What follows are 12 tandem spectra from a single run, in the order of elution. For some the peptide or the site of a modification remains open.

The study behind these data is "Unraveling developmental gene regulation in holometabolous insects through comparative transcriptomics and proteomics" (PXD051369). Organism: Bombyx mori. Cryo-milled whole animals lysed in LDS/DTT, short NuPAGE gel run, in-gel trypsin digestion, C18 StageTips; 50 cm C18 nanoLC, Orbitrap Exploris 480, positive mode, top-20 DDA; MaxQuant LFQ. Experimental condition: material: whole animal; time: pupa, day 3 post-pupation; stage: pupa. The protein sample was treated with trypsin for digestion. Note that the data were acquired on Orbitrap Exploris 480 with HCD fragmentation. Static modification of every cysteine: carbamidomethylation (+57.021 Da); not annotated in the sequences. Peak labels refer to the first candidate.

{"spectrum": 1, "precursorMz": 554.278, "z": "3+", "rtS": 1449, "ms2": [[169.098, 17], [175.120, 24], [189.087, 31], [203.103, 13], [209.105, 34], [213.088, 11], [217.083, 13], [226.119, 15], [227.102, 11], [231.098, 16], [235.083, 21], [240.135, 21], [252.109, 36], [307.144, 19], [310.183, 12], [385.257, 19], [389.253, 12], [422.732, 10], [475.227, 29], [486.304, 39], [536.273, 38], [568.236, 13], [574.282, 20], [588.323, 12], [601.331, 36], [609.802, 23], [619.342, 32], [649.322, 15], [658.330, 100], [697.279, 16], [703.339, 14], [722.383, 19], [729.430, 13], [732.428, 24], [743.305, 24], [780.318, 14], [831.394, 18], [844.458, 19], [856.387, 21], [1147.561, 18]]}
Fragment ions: 175.120 -> y1, 385.257 -> y3, 486.304 -> y4, 601.331 -> y5, 729.430 -> y6, 844.458 -> y7, 422.732 -> y7^2+, 1147.561 -> y10, 574.282 -> y10^2+, 609.802 -> y11^2+, 658.330 -> y12^2+, 722.383 -> y13^2+, 217.083 -> b2, 649.322 -> y12-18^2+, 189.087 -> a2, 169.098 -> int. PA
Candidates:
* SEKPASSEDKDTPIR picked at isotope +1 - very high
From protein: Glycosyl-phosphatidyl-inositol-anchored protein (693083, Q2F695); Residues whose order the peaks leave open: S1-E2, S6-E8, P13-I14

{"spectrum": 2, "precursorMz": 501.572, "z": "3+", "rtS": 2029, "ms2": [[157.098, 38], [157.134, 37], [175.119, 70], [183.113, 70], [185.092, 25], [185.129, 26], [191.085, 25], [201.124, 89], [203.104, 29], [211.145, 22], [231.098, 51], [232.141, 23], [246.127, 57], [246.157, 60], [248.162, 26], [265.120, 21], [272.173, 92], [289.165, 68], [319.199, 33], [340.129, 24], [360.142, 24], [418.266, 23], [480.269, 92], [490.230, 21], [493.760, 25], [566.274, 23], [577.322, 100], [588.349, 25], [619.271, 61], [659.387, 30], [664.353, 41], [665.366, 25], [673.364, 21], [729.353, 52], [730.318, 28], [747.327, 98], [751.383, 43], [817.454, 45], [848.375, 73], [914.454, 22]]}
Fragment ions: 175.119 -> y1, 480.269 -> y4, 577.322 -> y5, 289.165 -> y5^2+, 664.353 -> y6, 751.383 -> y7, 914.454 -> y8, 201.124 -> a2, 360.142 -> int. TEE
Candidates:
* EVTEEYSSPPAHR picked at isotope +1 - very high
From protein: SUN domain-containing protein (A0A8R1WJ53); Residues whose order the peaks leave open: E1-E5, P10-H12

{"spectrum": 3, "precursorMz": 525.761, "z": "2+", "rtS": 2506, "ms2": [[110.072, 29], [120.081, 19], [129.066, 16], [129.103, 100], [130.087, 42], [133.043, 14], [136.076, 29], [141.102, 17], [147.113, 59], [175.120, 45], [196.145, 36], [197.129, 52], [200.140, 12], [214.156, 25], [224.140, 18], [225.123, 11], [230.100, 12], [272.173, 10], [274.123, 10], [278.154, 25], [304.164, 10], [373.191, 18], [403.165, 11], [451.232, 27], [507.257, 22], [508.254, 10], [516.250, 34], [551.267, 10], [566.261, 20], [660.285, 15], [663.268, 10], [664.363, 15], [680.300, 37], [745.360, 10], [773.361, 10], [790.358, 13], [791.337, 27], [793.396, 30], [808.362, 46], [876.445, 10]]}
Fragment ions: 147.113 -> y1, 278.154 -> y2, 551.267 -> y4, 664.363 -> y5, 660.285 -> b5, 773.361 -> b6, 129.103 -> y1-18, 130.087 -> y1-17, 133.043 -> Imm-C(cam)
Candidates:
* M[Oxidation]KE[Dehydrated]LCIMK - high
Residues whose order the peaks leave open: M1-E3
Likely also present: QLQNDFER/2 at m/z 525.25, with 175.120 -> y1, 304.164 -> y2, 451.232 -> y3, 566.261 -> y4, 680.300 -> y5, 808.362 -> y6

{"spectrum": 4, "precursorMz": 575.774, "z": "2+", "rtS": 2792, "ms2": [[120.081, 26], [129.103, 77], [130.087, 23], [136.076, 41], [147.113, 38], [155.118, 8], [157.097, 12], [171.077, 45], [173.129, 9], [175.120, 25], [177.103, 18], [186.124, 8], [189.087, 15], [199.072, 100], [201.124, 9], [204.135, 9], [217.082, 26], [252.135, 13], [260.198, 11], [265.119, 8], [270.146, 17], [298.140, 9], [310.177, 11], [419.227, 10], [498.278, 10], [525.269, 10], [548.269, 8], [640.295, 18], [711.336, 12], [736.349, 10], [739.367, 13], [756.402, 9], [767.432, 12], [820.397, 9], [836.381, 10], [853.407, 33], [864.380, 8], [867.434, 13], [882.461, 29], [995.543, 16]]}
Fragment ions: 147.113 -> y1, 310.177 -> y2, 525.269 -> y4, 640.295 -> y5, 739.367 -> y6, 853.407 -> y7, 199.072 -> b2, 298.140 -> b3, 129.103 -> y1-18, 130.087 -> y1-17, 836.381 -> y7-17, 171.077 -> a2, 270.146 -> a3, 157.097 -> int. GV, 265.119 -> int. TY, 136.076 -> Imm-Y
Candidates:
* [Delta:H(2)C(2)]-DGVNVDNTYK - high
Residues whose order the peaks leave open: D1-G2, N7-T8

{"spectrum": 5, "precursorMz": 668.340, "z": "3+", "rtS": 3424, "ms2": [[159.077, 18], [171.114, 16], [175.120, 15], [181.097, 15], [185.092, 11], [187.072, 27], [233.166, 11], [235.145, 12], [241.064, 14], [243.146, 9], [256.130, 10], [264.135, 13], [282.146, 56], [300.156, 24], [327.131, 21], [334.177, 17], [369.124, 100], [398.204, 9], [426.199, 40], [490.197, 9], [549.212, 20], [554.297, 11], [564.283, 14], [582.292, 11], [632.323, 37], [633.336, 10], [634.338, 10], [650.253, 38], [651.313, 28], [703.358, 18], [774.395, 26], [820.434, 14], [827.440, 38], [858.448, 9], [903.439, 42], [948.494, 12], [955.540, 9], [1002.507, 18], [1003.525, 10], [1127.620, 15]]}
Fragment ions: 175.120 -> y1, 827.440 -> y7, 955.540 -> y8, 1127.620 -> y10, 858.448 -> y15^2+, 187.072 -> b2, 159.077 -> a2
Candidates:
* GEVTCEVVTAKPLDQAQR picked at isotope +2 - high
From protein: Oligomycin sensitivity conferral protein (733114, Q1HPX3); Residues whose order the peaks leave open: G1-E2, T4-V8, T9-A10, P12-Q17

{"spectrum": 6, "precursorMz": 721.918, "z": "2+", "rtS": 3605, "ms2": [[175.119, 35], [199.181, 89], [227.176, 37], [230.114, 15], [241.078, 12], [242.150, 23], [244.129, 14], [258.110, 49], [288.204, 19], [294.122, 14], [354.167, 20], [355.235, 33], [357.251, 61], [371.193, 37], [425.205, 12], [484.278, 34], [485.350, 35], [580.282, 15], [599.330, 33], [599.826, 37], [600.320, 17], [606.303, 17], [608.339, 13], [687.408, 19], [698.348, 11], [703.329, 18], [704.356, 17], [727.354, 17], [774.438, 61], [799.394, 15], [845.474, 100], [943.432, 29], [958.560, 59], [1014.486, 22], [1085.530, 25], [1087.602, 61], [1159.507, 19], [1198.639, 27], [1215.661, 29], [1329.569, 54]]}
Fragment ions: 357.251 -> y3, 485.350 -> y4, 687.408 -> y6, 774.438 -> y7, 845.474 -> y8, 958.560 -> y9, 1087.602 -> y10, 1215.661 -> y11, 608.339 -> y11^2+, 227.176 -> b2, 355.235 -> b3, 484.278 -> b4, 1198.639 -> y11-17, 599.330 -> y11-18^2+, 599.826 -> y11-17^2+, 199.181 -> a2, 230.114 -> int. QE-28, 242.150 -> int. LQ, 244.129 -> int. DK, 258.110 -> int. QE, 371.193 -> int. LQE
Candidates:
* LLQELASSDKPLK picked at isotope +1 - very high
From protein: Transaldolase (Q1HPK3); Residues whose order the peaks leave open: S8-D9, P11-K13

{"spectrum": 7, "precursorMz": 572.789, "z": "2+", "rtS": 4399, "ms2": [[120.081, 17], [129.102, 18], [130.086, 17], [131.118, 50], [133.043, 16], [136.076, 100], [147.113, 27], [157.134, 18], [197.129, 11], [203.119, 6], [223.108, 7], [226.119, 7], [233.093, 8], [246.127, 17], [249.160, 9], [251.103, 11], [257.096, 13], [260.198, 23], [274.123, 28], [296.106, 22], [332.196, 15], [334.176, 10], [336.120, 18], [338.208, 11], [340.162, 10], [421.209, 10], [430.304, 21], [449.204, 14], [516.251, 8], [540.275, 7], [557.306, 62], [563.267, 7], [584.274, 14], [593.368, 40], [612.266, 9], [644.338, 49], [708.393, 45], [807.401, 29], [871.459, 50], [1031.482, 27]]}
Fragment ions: 147.113 -> y1, 260.198 -> y2, 430.304 -> y4, 593.368 -> y5, 708.393 -> y6, 871.459 -> y7, 1031.482 -> y8, 516.251 -> y8^2+, 274.123 -> b2, 129.102 -> y1-18, 130.086 -> y1-17, 246.127 -> a2, 334.176 -> int. YGI, 336.120 -> int. N[Deamidated]YG, 449.204 -> int. N[Deamidated]YGI, 133.043 -> Imm-C(cam), 136.076 -> Imm-Y
Candidates:
* ICYN[Deamidated]YGIIK - very high
Residues whose order the peaks leave open: G6-I7

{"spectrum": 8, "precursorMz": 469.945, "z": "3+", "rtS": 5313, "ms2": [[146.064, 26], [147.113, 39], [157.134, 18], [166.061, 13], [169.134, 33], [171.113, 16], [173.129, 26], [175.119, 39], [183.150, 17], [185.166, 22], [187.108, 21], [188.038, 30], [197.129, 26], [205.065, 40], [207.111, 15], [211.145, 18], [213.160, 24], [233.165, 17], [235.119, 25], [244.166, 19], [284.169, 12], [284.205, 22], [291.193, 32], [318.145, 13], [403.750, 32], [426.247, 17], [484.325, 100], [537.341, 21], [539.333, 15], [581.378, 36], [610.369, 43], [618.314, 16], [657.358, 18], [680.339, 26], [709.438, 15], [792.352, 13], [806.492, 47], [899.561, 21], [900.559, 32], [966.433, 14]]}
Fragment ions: 147.113 -> y1, 284.169 -> y2, 426.247 -> y4, 539.333 -> y5, 610.369 -> y6, 709.438 -> y7, 806.492 -> y8, 403.750 -> y8^2+, 205.065 -> b2, 318.145 -> b3, 537.341 -> b6-64
Candidates:
* GM[Oxidation]LVALPVALAAHK picked at isotope +1 - very high
Residues whose order the peaks leave open: G1-M2, V4-L6

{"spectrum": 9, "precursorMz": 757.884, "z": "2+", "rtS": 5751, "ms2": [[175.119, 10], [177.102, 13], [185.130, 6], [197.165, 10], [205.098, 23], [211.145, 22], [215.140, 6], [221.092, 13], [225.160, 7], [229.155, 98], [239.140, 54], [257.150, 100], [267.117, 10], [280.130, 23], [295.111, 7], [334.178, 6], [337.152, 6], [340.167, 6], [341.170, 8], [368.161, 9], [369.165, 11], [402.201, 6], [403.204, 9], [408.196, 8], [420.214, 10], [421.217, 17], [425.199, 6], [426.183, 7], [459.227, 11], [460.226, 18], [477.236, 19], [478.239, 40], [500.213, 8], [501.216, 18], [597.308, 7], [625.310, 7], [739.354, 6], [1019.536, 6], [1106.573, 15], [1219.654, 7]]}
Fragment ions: 175.119 -> y1, 1019.536 -> y9, 1106.573 -> y10, 1219.654 -> y11, 295.111 -> b2, 408.196 -> b3, 267.117 -> a2
Candidates:
* M[Oxidation]FLSSISDISIER picked at isotope +1 - moderate

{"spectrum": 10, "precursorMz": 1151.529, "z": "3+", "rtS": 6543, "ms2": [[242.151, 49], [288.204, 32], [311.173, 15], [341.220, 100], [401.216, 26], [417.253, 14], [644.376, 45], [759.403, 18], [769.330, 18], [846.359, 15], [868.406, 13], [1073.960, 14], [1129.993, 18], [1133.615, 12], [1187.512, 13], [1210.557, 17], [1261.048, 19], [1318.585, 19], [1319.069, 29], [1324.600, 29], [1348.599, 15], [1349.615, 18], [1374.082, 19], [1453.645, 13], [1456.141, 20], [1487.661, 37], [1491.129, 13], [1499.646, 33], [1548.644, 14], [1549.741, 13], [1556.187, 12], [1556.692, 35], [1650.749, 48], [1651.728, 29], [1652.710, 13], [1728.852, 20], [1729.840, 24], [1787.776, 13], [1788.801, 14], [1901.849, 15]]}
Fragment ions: 288.204 -> y2, 417.253 -> y3, 644.376 -> y5, 759.403 -> y6, 1210.557 -> y9, 1324.600 -> y10, 1487.661 -> y11, 1650.749 -> y12, 1787.776 -> y13, 1901.849 -> y14, 1129.993 -> y17^2+, 1187.512 -> y18^2+, 1261.048 -> y19^2+, 1456.141 -> y22^2+, 1499.646 -> y23^2+, 1556.187 -> y24^2+, 341.220 -> b3, 1374.082 -> y21-17^2+, 1491.129 -> y23-17^2+, 242.151 -> int. IQ, 1556.692 -> y24^2+ isotope
Candidates:
* VIQLSFQDFDIEDNHYYNCQYDNLEIR picked at isotope +1 - very high
From protein: Cubilin (A0A8R2R269); Residues whose order the peaks leave open: V1-Q3, F6-D8, I11-D13, C19-Y21, N23-L24, I26-R27

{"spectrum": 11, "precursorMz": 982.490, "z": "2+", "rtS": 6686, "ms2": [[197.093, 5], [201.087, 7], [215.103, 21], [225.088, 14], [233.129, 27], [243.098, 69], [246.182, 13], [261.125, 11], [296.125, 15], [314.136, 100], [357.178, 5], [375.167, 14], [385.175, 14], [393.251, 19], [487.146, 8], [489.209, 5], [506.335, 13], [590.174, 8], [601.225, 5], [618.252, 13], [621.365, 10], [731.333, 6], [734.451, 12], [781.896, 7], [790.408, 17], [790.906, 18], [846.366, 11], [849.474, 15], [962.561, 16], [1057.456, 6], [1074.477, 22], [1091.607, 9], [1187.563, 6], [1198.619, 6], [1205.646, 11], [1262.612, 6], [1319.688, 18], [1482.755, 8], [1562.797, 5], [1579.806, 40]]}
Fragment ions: 246.182 -> y2, 393.251 -> y3, 506.335 -> y4, 621.365 -> y5, 734.451 -> y6, 849.474 -> y7, 962.561 -> y8, 1091.607 -> y9, 1205.646 -> y10, 1319.688 -> y11, 1482.755 -> y12, 1579.806 -> y13, 790.408 -> y13^2+, 243.098 -> b2, 314.136 -> b3, 385.175 -> b4, 781.896 -> y13-17^2+, 225.088 -> b2-18, 296.125 -> b3-18, 215.103 -> a2, 357.178 -> a4, 201.087 -> int. EA, 233.129 -> int. PY-28, 261.125 -> int. PY, 375.167 -> int. PYN, 489.209 -> int. PYNN, 618.252 -> int. PYNNE, 790.906 -> y13^2+ isotope
Candidates:
* [Acetyl]-AEAAPYNNELDLDIFVK - moderate

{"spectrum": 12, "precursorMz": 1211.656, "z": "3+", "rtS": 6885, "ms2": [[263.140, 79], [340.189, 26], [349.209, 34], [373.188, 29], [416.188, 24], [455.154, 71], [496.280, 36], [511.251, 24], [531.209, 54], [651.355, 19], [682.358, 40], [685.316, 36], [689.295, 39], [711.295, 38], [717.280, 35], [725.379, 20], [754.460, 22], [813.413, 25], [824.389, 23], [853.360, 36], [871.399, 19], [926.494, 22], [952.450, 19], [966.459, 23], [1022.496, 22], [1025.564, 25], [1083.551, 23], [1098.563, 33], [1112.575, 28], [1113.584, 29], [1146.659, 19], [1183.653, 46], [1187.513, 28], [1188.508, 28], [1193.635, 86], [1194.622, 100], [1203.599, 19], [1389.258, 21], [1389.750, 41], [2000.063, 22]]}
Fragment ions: no ion series assigned
Candidates: none found